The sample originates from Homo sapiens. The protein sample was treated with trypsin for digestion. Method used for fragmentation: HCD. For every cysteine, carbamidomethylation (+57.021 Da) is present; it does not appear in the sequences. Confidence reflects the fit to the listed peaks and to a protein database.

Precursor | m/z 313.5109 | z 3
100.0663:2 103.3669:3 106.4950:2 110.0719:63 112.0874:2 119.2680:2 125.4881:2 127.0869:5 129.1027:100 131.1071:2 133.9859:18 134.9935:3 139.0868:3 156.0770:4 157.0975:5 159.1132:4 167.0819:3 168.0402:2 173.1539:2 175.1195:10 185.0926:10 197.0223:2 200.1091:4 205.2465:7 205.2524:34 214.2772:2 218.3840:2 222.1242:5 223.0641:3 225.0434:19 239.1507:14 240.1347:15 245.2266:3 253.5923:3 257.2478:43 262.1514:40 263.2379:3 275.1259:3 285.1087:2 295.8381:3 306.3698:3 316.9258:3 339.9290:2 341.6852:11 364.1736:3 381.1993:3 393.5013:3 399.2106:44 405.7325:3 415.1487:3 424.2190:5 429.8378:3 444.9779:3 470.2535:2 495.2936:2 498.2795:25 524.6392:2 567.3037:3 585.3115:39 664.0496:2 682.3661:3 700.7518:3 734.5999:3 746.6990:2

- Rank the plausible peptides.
  QKPSVHSR
Confidence in the match: very strong

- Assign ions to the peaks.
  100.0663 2 unassigned
103.3669 3 unassigned
106.4950 2 unassigned
110.0719 63 imm. H
112.0874 2 imm. R-NH3
119.2680 2 unassigned
125.4881 2 unassigned
127.0869 5 unassigned
129.1027 100 unassigned
131.1071 2 unassigned
133.9859 18 unassigned
134.9935 3 unassigned
139.0868 3 unassigned
156.0770 4 unassigned
157.0975 5 int(PS-CO)
159.1132 4 unassigned
167.0819 3 int(PS-H2O)
168.0402 2 unassigned
173.1539 2 unassigned
175.1195 10 y1
185.0926 10 int(PS)
197.0223 2 unassigned
200.1091 4 y3(2+)
205.2465 7 unassigned
205.2524 34 unassigned
214.2772 2 unassigned
218.3840 2 unassigned
222.1242 5 unassigned
223.0641 3 unassigned
225.0434 19 unassigned
239.1507 14 b2-H2O
240.1347 15 b2-NH3
245.2266 3 unassigned
253.5923 3 unassigned
257.2478 43 unassigned
262.1514 40 y2
263.2379 3 unassigned
275.1259 3 unassigned
285.1087 2 unassigned
295.8381 3 unassigned
306.3698 3 unassigned
316.9258 3 unassigned
339.9290 2 unassigned
341.6852 11 y6(2+)
364.1736 3 unassigned
381.1993 3 y3-H2O
393.5013 3 unassigned
399.2106 44 y3
405.7325 3 y7(2+)
415.1487 3 unassigned
424.2190 5 b4-NH3
429.8378 3 unassigned
444.9779 3 unassigned
470.2535 2 unassigned
495.2936 2 unassigned
498.2795 25 y4
524.6392 2 unassigned
567.3037 3 y5-H2O
585.3115 39 y5
664.0496 2 unassigned
682.3661 3 y6
700.7518 3 unassigned
734.5999 3 unassigned
746.6990 2 unassigned